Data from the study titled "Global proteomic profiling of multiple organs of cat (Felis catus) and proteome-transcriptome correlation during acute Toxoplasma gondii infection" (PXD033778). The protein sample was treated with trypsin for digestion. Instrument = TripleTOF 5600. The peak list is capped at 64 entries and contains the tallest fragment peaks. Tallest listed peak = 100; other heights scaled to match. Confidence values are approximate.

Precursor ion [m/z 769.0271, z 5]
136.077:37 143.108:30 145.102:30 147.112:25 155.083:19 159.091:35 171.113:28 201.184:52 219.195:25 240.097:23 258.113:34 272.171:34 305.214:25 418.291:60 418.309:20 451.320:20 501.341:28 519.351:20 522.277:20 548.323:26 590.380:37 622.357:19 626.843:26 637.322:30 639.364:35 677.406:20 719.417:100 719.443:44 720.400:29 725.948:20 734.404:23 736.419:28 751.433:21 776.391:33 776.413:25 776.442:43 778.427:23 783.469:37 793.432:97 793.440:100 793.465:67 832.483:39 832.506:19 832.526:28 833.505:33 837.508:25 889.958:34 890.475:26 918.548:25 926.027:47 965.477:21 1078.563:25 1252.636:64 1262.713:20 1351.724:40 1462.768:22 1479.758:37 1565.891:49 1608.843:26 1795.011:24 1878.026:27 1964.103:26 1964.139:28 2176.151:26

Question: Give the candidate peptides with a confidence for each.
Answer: [iTRAQ8plex]-LTAEIWK[iTRAQ8plex]DVEGIVGLEQVSSLGDGPPGGPRR
Conf.: 98%

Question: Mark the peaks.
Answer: immonium W = 159.09 | internal-GI = 171.11 | intact tag = 305.21 | b1 = 418.29 | b2-H2O = 501.34 | b2 = 519.35 | b3 = 590.38 | y6 = 639.36 | b4 = 719.42 | b7++ = 725.95 | y7 = 736.42 | y8-NH3 = 776.41 | internal-K[iTRAQ8plex]DVE = 776.44 | b8++ = 783.47 | y8 = 793.44 | b5 = 832.51 | y18++ = 889.96 | y9-H2O = 890.48 | b11++ = 926.03 | y10 = 965.48 | y11 = 1078.56 | y13 = 1252.64 | y14 = 1351.72 | y15-NH3 = 1462.77 | y15 = 1479.76 | b8 = 1565.89 | b12 = 1964.14